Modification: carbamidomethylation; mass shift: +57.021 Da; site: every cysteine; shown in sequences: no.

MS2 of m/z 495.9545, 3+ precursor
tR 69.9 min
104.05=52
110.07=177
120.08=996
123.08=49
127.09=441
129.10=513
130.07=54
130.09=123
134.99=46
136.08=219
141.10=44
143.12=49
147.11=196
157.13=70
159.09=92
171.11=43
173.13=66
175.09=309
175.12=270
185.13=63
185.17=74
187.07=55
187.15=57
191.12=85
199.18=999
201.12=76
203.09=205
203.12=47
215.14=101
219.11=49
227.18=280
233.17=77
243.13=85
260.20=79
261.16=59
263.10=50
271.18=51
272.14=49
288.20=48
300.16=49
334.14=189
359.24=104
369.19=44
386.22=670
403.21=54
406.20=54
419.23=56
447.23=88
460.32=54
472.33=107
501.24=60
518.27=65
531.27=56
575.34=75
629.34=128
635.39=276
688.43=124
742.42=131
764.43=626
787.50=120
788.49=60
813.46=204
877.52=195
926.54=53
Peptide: IIADFLAIKDPNR
Estimated confidence: confident, 99%
Not ruled out: none close
Modified residues: none
Elemental formula: C68H112N18O19
Precursor mass error: +4.4 ppm
Bond coverage: 8 of 12
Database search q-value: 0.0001
Protein: cysteine desulfurase (csdB, Q1Q0I8)
Location: 53-65
Neutral mass: 1484.842 Da
Order not shown by the fragments: A3-F5, P11-N12
Peak labels: 120.08 is imm. F | 175.12 is y1 | 199.18 is a2 | 227.18 is b2 | 272.14 is y2-17 | 300.16 is internal IAD | 334.14 is internal ADF | 369.19 is y3-17 | 386.22 is y3 | 447.23 is internal IADF | 501.24 is y4 | 629.34 is y5 | 742.42 is y6 | 813.46 is y7 | 926.54 is y8

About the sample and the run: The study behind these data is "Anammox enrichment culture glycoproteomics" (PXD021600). The study covers Candidatus Kuenenia stuttgartensis and Candidatus Brocadia sapporoensis. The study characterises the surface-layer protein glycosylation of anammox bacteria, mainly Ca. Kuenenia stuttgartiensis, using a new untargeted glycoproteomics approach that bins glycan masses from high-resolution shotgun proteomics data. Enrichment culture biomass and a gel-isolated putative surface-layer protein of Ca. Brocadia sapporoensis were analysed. Sample details: material: enrichment culture biomass. Enzyme: trypsin. The instrument was Q Exactive, and the fragmentation method was HCD.